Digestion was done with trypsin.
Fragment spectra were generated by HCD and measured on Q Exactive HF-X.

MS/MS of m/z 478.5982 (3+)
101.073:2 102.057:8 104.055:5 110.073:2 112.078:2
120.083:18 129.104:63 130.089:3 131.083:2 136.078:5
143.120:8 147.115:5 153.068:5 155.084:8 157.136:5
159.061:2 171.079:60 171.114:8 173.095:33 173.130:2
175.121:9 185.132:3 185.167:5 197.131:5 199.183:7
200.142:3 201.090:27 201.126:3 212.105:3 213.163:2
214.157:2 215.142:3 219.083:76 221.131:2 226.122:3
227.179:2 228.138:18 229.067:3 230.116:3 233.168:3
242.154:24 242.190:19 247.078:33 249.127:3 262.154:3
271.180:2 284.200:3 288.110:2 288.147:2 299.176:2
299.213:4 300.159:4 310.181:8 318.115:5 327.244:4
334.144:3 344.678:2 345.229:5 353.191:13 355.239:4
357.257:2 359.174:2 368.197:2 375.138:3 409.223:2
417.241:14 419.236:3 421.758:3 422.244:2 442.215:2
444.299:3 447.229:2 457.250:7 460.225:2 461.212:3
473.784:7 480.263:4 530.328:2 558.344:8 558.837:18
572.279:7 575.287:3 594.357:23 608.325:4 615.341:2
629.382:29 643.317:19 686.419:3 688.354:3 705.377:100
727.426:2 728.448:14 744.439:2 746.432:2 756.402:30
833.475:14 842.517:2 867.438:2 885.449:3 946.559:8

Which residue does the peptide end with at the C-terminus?
Arginine, written R.

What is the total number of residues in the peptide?
The peptide is 13 residues long.

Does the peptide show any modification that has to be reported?
No, nothing to report.

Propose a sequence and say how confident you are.
DMAGILKPQAAYR, 0.99

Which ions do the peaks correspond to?
- 101.073: Q immonium
- 104.055: M immonium
- 136.078: Y immonium
- 175.121: y1
- 219.083: a2
- 229.067: b2-H2O
- 242.154: int AGI
- 247.078: b2
- 284.200: int GIL
- 318.115: b3
- 344.678: y6-NH3^2
- 353.191: y6^2
- 355.239: int AGIL
- 368.197: int PQAA
- 375.138: b4
- 409.223: y3
- 417.241: y7^2
- 473.784: y8^2
- 480.263: y4
- 530.328: y9^2
- 558.837: y10^2
- 594.357: y11^2
- 608.325: y5
- 688.354: y6-NH3
- 705.377: y6
- 833.475: y7
- 946.559: y8
Likely interfering peptide: AELADFYK [z=2] - y1 147.115, b2 201.090, y2 310.181, y3 457.250, y4 572.279, y5 643.317, y6 756.402, y7 885.449